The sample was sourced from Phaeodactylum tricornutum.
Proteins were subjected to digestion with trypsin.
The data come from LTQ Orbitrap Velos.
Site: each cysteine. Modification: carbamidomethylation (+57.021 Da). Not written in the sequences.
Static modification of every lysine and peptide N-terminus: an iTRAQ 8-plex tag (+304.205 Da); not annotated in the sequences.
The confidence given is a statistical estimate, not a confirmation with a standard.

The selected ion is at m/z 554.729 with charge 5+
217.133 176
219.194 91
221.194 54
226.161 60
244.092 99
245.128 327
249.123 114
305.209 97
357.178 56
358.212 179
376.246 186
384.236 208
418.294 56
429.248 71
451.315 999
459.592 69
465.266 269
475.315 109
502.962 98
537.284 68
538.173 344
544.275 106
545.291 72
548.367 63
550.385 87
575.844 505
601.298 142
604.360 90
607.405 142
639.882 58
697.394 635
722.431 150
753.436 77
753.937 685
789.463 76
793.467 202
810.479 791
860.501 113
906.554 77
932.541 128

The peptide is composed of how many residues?
A total of 17 residues.

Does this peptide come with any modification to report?
Nope.

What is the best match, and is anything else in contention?
AVENKQDLIPFIADGVK, 0.99

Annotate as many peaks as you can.
internal PF-CO 217.133 | y(1)^2 226.161 | internal EN 244.092 | internal PF 245.128 | tag ion 305.209 | internal QDL 357.178 | internal IPF 358.212 | b(1) 376.246 | internal PFIA 429.248 | y(1) 451.315 | b(2) 475.315 | internal PFIAD 544.275 | y(2) 550.385 | y(8)^2 575.844 | internal PFIADG 601.298 | b(3) 604.360 | y(3) 607.405 | b(6)^2 639.882 | b(7)^2 697.394 | y(4) 722.431 | b(8)^2 753.937 | y(5) 793.467 | b(9)^2 810.479 | y(6) 906.554 | b(11)^2 932.541